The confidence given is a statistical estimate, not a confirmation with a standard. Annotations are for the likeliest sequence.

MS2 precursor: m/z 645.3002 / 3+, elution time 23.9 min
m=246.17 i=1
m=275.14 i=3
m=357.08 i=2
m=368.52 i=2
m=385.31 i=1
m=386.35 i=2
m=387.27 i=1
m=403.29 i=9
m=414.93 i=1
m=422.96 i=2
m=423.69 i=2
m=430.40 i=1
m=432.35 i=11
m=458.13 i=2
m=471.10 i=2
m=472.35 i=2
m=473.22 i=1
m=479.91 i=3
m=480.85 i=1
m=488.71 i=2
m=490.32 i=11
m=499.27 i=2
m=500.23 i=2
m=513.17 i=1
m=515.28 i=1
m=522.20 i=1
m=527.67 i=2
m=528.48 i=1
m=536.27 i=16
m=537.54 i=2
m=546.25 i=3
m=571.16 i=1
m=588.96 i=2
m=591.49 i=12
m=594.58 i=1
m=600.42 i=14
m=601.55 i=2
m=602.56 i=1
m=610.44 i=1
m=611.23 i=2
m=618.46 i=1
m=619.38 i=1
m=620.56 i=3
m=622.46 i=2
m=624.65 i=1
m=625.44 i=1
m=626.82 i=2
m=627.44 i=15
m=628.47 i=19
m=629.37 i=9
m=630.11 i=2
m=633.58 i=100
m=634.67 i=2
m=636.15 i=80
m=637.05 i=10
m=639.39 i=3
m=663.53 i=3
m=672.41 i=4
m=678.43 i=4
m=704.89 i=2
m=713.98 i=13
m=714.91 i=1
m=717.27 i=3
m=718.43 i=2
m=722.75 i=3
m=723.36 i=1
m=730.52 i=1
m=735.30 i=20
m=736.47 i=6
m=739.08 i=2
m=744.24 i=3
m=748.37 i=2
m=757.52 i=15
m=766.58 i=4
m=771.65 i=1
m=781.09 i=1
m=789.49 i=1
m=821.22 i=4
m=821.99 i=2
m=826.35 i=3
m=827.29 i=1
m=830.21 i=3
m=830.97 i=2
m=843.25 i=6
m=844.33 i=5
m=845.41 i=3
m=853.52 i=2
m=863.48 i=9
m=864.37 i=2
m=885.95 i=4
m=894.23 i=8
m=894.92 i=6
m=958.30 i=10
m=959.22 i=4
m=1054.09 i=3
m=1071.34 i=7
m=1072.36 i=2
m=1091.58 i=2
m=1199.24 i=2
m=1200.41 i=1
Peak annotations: y2 at 275.14 | y3 at 403.29 | y4 at 490.32 | y6 at 678.43 | y7 at 735.30 | y8 at 863.48 | y8++ at 432.35 | y9++ at 488.71 | y10++ at 546.25 | b3 at 357.08 | b7 at 744.24 | b9 at 958.30 | b10++ at 536.27 | b11++ at 600.42 | b13++ at 672.41 | b15++ at 766.58 | y3-NH3 at 386.35 | b6-H2O at 611.23 | b8-NH3 at 826.35 | b14-H2O++ at 713.98 | b15-H2O++ at 757.52 | y5 or b11-H2O++ at 591.49 | y7 M+1 at 736.47 | b8-NH3 M+1 at 827.29 | y8 M+1 at 864.37 | b9 M+1 at 959.22
Possible identities:
1. NNQTGNDVDIQGSTSQQK (0.99)
Mods: none
Molecular formula: C75H124N26O34
Theoretical neutral mass: 1932.8773 Da
Intensity explained: 32%
Backbone bonds with an ion: 11 of 17
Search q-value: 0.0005
Protein: Glucose-6-phosphate isomerase (pgi, A0A1M5WR47)
Position in protein: 410-427
Species: Butyrivibrio fibrisolvens
Observed mass: 1932.879 Da

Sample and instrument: Synthetic consortia of gut-derived bacteria were grown as single cultures, pairwise cultures and four-member communities in YCFA medium with wheat straw fiber or fructose as the carbon source. Proteomes of cell pellets and supernatants were profiled to test how community partners, versus carbon source, shape each species' protein abundance and functional overlap. enzyme=trypsin. Fragmentation mode: CID. Fragment m/z values are accurate only to about 0.5.